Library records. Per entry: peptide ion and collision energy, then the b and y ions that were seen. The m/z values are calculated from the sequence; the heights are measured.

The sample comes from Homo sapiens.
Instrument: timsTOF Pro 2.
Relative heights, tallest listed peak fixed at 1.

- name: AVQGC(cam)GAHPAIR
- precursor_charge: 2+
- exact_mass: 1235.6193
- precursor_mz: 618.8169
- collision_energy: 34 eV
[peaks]
359.240 [0.54] (y3),
456.293 [0.90] (y4),
664.389 [1.00] (y6),
721.410 [0.54] (y7),
781.341 [0.50] (b8),
881.441 [0.27] (y8),
938.463 [0.43] (y9),
1066.521 [0.62] (y10)

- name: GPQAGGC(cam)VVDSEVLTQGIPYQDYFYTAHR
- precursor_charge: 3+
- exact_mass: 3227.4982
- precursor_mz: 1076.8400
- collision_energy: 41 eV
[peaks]
383.215 [0.57] (y3),
647.326 [0.83] (y5),
727.319 [0.43] (b8),
730.833 [0.74] (y11(2+)),
787.375 [1.00] (y12(2+)),
794.394 [0.25] (y6),
815.886 [0.65] (y13(2+)),
826.388 [0.32] (b9),
941.415 [0.38] (b10),
1157.489 [0.15] (b12),
1369.642 [0.25] (b14),
1460.659 [0.38] (y11)

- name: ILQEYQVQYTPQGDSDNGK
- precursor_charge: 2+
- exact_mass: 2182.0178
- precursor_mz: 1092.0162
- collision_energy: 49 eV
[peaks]
318.177 [0.60] (y3),
484.277 [0.95] (b4),
520.236 [0.68] (y5),
647.340 [1.00] (b5),
692.285 [0.54] (y7),
775.398 [0.85] (b6),
874.467 [0.93] (b7),
917.396 [0.96] (y9),
1002.525 [0.90] (b8),
1018.444 [0.61] (y10),
1165.589 [0.87] (b9),
1181.507 [0.51] (y11),
1266.636 [0.45] (b10),
1309.566 [0.42] (y12),
1408.634 [0.44] (y13),
1536.693 [0.49] (y14),
1663.796 [0.07] (b14)

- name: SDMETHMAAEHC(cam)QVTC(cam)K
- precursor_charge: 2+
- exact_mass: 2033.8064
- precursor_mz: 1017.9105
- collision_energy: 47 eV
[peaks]
408.191 [0.37] (y3),
635.318 [1.00] (y5),
701.256 [0.43] (b6),
832.296 [0.54] (b7),
903.333 [0.64] (b8),
974.371 [0.69] (b9),
1240.472 [0.42] (b11),
1334.565 [0.47] (y11)

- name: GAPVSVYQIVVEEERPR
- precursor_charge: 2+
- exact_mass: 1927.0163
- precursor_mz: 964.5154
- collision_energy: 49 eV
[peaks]
428.273 [1.00] (y3),
511.287 [0.33] (b6),
674.351 [0.31] (b7),
686.358 [0.64] (y5),
915.493 [0.81] (b9),
1013.537 [0.58] (y8),
1126.621 [0.40] (y9),
1516.812 [0.79] (y12)

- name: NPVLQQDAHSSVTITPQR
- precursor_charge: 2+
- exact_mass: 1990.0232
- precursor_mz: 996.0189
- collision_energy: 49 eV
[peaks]
311.171 [0.38] (b3),
400.230 [0.38] (y3),
424.255 [1.00] (b4),
501.278 [0.20] (y4),
552.314 [0.47] (b5),
680.373 [0.24] (b6),
715.410 [0.28] (y6),
795.400 [0.15] (b7),
901.510 [0.03] (y8),
988.542 [0.20] (y9),
1003.496 [0.19] (b9),
1090.528 [0.08] (b10),
1125.601 [0.22] (y10),
1177.560 [0.24] (b11),
1311.665 [0.25] (y12),
1377.676 [0.14] (b13),
1439.724 [0.28] (y13)

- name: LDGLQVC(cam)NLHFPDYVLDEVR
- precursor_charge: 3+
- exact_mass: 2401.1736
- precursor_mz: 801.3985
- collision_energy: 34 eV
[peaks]
403.230 [0.95] (y3),
527.282 [0.66] (b5),
626.351 [0.42] (b6),
730.409 [0.45] (y6),
938.457 [1.00] (y15(2+)),
1002.486 [0.55] (y16(2+)),
1105.552 [0.44] (y9),
1145.052 [0.69] (y19(2+)),
1252.621 [0.49] (y10)

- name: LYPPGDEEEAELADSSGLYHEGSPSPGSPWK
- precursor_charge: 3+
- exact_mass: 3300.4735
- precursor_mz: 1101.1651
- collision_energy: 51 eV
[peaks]
374.207 [0.74] (b3),
430.245 [0.90] (y3),
574.298 [0.86] (y5),
671.351 [0.35] (y6),
855.436 [1.00] (y8),
942.468 [0.52] (y9),
979.948 [0.60] (y19(2+)),
999.489 [0.72] (y10),
1030.436 [0.54] (b9),
1101.011 [0.85] (y21(2+)),
1128.532 [0.81] (y11),
1464.644 [0.79] (y28(2+))

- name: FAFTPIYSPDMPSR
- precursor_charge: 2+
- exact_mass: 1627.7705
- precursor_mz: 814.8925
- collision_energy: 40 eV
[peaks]
359.204 [0.52] (y3),
467.229 [0.82] (b4),
490.244 [0.44] (y4),
677.366 [0.33] (b6),
702.324 [0.61] (y6),
789.356 [0.22] (y7),
840.429 [0.23] (b7),
952.419 [1.00] (y8),
1065.503 [0.19] (y9),
1162.556 [0.52] (y10),
1263.604 [0.54] (y11),
1410.672 [0.43] (y12)

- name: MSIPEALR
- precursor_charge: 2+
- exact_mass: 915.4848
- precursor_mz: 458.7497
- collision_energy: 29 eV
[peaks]
359.240 [0.15] (y3),
488.283 [0.14] (y4),
585.336 [1.00] (y5),
698.420 [0.05] (y6),
785.452 [0.42] (y7)

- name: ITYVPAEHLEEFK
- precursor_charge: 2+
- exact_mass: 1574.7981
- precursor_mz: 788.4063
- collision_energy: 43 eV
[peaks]
215.139 [0.41] (b2),
294.181 [0.50] (y2),
378.202 [0.41] (b3),
552.266 [0.39] (y4),
665.350 [0.15] (y5),
802.409 [0.22] (y6),
911.462 [0.24] (b8),
1002.489 [0.27] (y8),
1099.542 [1.00] (y9),
1198.610 [0.39] (y10),
1282.631 [0.22] (b11),
1361.674 [0.40] (y11),
1462.721 [0.53] (y12)

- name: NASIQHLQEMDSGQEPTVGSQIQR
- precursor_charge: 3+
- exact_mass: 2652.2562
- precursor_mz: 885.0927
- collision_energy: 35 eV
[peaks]
386.203 [0.20] (b4),
416.262 [0.26] (y3),
493.275 [0.35] (y9(2+)),
511.257 [0.50] (b9(2+)),
514.262 [0.23] (b5),
557.796 [0.35] (y10(2+)),
576.777 [0.26] (b10(2+)),
621.826 [0.22] (y11(2+)),
631.352 [0.30] (y5),
650.336 [0.35] (y12(2+)),
651.321 [0.26] (b6),
688.374 [1.00] (y6),
706.317 [0.37] (b13(2+)),
770.346 [0.44] (b14(2+)),
787.442 [0.26] (y7),
816.886 [0.31] (y15(2+)),
834.868 [0.25] (b15(2+)),
883.394 [0.35] (b16(2+)),
888.490 [0.33] (y8),
892.464 [0.18] (b8),
933.918 [0.24] (b17(2+)),
983.452 [0.20] (b18(2+)),
985.543 [0.79] (y9),
1021.506 [0.14] (b9),
1055.479 [0.16] (b20(2+)),
1114.585 [0.26] (y10),
1152.547 [0.09] (b10),
1267.574 [0.21] (b11),
1354.606 [0.11] (b12),
1386.697 [0.08] (y13),
1411.627 [0.16] (b13),
1539.686 [0.27] (b14)